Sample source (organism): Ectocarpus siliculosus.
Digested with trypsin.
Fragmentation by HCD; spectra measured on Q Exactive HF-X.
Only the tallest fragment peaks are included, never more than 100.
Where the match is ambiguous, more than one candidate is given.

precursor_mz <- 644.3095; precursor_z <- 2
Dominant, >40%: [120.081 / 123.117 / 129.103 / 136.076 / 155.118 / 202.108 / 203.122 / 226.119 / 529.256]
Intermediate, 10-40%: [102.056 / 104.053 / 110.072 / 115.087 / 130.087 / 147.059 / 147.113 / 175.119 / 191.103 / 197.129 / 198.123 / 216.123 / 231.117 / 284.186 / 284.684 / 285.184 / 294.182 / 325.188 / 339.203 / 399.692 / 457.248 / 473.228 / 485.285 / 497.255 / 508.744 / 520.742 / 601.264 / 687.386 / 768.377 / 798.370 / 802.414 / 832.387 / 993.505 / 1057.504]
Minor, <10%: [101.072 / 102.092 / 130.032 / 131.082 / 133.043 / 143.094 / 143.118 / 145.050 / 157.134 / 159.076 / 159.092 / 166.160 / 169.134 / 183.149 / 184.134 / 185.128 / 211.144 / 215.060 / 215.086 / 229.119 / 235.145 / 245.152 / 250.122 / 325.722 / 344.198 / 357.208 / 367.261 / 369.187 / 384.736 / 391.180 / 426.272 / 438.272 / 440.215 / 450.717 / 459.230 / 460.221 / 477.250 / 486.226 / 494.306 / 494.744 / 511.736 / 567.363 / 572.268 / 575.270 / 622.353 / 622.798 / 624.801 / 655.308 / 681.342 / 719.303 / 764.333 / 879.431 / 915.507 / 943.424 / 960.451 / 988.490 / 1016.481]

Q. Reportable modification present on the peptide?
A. Yes, the peptide carries oxidation on M6.

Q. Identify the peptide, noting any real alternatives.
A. VMPQLM(ox)DYFK [99%]

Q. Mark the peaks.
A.
y1 +K 147.113
y2 +F 294.182
y3 +Y 457.248
y4 +D 572.268
y5 +M(ox) 719.303
y6 +L 832.387
y7 +Q 960.451
y8 +P 1057.504
y8(2+) 529.256
b2 +VM 231.117
y1-H2O 129.103
y1-NH3 130.087
y3-NH3 440.215
y5-CH4SO 655.308
y7-NH3 943.424
y8-CH4SO 993.505
y8-CH4SO(2+) 497.255
y8-NH3(2+) 520.742
a2 203.122
int(PQL) 339.203
int(PQLM(ox)D) 601.264
int(PQLM(ox)DY) 764.333
immonium Q 101.072
immonium M 104.053
immonium F 120.081
immonium Y 136.076

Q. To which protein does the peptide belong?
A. protein disulfide-isomerase (Pdi5, D8LG24), residues 132 to 141.

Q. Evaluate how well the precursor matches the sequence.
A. The theoretical value, m/z 644.3092, yields a relative error of +0.4 ppm.

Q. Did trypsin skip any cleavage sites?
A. None present.